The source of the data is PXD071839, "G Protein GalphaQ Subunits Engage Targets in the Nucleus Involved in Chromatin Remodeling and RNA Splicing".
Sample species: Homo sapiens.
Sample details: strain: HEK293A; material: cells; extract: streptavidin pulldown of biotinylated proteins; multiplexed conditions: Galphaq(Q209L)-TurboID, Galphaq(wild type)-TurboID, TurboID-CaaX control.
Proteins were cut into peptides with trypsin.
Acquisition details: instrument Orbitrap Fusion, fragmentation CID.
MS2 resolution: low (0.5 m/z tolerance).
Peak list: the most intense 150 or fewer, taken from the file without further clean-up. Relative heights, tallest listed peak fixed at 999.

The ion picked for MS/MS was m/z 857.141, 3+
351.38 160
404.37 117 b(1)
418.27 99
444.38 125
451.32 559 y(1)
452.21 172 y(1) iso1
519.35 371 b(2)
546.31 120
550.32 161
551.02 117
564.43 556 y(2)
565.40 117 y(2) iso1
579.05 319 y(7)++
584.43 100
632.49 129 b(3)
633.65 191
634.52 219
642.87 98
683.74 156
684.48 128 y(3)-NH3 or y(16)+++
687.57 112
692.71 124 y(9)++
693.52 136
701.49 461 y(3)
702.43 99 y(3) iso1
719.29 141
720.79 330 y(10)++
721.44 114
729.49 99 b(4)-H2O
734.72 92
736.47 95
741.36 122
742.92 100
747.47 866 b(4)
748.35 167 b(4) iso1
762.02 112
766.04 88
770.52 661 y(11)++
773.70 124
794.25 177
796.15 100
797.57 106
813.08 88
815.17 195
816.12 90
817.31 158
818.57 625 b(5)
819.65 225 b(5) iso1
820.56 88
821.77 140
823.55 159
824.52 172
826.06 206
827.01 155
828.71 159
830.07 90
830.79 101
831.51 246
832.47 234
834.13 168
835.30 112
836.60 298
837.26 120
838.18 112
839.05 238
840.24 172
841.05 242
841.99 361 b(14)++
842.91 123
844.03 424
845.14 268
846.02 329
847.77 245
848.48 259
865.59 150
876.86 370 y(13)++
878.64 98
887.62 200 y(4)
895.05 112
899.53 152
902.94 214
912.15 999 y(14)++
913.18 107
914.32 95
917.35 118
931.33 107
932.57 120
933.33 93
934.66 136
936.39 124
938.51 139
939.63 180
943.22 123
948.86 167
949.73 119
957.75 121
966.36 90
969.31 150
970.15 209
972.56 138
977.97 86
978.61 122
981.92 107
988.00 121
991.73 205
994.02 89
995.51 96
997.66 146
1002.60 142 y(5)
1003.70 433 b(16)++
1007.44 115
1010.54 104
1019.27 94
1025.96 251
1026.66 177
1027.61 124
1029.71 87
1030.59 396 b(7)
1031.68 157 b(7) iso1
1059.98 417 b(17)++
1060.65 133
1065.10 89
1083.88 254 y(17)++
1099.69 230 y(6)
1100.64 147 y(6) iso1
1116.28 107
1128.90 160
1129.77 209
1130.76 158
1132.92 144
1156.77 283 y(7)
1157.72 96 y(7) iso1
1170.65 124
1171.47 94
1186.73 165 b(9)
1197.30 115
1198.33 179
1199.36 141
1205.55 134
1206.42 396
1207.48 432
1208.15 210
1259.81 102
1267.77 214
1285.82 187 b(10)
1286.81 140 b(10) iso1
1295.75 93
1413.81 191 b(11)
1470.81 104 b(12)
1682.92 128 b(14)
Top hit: (tmtpro)-VDIN(deam)APDVGVQGPDWHLK(tmtpro) (confident)
Molecular formula: C104[13C]14H183N25[15N]4O34; Calculated mass: 2568.3833 Da; Share of listed intensity explained: 41%; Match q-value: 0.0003; Species: Homo sapiens; Measured neutral mass: 2568.401 Da; Order not fixed by the main ion series: P6-D7